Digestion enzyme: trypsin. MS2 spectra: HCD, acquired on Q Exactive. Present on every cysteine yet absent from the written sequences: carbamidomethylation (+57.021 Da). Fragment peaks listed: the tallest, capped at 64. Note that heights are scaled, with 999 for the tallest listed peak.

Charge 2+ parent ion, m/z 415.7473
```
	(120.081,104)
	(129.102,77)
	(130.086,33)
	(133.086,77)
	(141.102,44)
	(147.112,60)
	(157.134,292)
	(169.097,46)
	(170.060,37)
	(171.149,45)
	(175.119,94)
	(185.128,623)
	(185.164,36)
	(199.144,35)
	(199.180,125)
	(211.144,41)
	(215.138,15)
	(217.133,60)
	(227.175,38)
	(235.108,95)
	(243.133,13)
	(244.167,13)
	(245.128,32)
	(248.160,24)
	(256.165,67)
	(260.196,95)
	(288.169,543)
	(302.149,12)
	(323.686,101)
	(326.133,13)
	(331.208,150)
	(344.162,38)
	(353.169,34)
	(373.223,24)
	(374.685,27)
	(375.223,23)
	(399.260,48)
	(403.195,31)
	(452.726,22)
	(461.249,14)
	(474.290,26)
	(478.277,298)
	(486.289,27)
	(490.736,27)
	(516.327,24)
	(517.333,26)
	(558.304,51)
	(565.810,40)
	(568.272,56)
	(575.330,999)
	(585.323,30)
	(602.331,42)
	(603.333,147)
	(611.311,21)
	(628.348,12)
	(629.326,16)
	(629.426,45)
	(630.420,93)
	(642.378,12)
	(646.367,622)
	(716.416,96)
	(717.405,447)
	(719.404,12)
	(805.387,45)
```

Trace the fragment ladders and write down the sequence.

For precursor m/z 415.7473 and charge 2+: neutral mass 829.480 Da.

Here is the y series, read from the C-terminus and starting from water plus a proton (19.018):
y1 175.119: +156.101 = R
y ion 331.208: +156.089 = a gap, perhaps R, or G + V
y ion 478.277: +147.069 = F
y ion 575.330: +97.053 = P
y ion 646.367: +71.037 = A
y ion 717.405: +71.038 = A
How far from the last y ion to MH+? 113.08 = L/I

Series: b; read from: N-terminus; start: a proton (1.007):
b2 185.128: +184.121 = a gap, perhaps A + L/I
b3 256.165: +71.037 = A

Sequence with mass gaps: LAAPF[156.089]R. Mass does not tell L from I, so L stands for either.

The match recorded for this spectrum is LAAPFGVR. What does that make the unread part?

Gap 156.089 -> GV (156.090)
Its calculated mass is 829.481 Da, and the precursor gives 829.480.

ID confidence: secure
Assigned peaks: 120.081 -> Imm-F; 141.102 -> internal AP-CO; 157.134 -> a2; 169.097 -> internal AP; 175.119 -> y1; 185.128 -> b2; 217.133 -> internal PF-CO; 245.128 -> internal PF; 256.165 -> b3; 288.169 -> y5^2; 302.149 -> internal PFG; 323.686 -> y6^2; 331.208 -> y3; 461.249 -> y4-NH3; 478.277 -> y4; 558.304 -> y5-NH3; 575.330 -> y5; 646.367 -> y6; 717.405 -> y7